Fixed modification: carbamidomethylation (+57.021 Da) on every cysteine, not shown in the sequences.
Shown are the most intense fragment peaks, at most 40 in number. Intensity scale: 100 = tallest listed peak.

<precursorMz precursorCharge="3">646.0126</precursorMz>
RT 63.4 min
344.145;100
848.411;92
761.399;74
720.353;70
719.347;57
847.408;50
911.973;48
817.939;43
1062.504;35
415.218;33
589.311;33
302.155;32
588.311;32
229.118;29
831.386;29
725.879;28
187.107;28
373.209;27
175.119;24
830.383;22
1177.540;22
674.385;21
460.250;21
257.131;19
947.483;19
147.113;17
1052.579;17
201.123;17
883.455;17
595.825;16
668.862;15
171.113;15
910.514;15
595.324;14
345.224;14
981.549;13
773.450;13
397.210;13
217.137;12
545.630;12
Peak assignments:
147.113	y1+ +K
674.385	y6+
773.450	y7+ +V
910.514	y8+ +H
981.549	y9+ +A
1052.579	y10+ +A
595.324	y11++ +H
668.862	y12++ +F
725.879	y13++ +N
761.399	y14++ +A
817.939	y15++ +L
545.630	y15+++
883.455	y16++ +M
589.311	y16+++
911.973	y17++ +G
171.113	b2+ +LG
302.155	b3+ +M
595.825	y11++ isotope
Peptide: LGMLANFHAAHVGDNLKK (99%)
Monoisotopic mass: 1935.0149 Da; Error: +0.6 ppm; Intensity explained: 37%; Bond coverage: 13 of 17; Protein match: Ferroptosis suppressor protein 1 (NEMVEDRAFT_v1g164994, A7S0N6); Residues: 244-261; Species: Nematostella vectensis; Measured neutral mass: 1935.016 Da; Order not fixed by the main ion series: G13-K17

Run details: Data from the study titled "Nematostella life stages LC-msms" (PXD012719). Taxon: Nematostella vectensis. Protein cleavage by trypsin. Fragmentation: HCD; instrument: Q Exactive.